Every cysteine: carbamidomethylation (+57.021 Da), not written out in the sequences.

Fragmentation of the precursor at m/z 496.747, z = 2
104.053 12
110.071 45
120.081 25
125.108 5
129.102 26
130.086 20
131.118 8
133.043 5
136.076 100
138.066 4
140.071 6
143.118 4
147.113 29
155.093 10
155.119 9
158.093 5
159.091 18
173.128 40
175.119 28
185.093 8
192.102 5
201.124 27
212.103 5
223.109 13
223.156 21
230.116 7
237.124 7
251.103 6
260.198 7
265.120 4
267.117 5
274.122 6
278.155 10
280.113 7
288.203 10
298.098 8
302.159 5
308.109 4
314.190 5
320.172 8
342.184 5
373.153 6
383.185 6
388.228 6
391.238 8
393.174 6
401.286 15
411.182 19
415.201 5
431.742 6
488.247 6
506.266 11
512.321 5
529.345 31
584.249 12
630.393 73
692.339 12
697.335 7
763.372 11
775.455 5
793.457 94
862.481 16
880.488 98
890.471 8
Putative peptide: QTAWDLMK, 0.99
Modifications: none; Theoretical neutral mass: 991.4797 Da; Intensity explained: 18%; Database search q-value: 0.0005; Source protein: Centrosomal protein of 290 kDa (CEP290, O15078); Measured neutral mass: 991.479 Da; Residues the ladder does not order: Q1-T2
Fragment ions: y1 147.11; y1-H2O 129.10; y1-NH3 130.09; immonium W 159.09; immonium M 104.05; y5 692.34; b5-H2O 584.25; y4 506.27; y6 763.37; y2 278.16; y3 391.24; b2 230.12; b6-H2O 697.34; y4-H2O 488.25; b2-H2O 212.10

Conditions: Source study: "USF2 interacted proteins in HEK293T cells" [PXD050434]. The sample was obtained from Homo sapiens. The enzyme used for digestion was trypsin. Measured on Orbitrap Exploris 240 (HCD).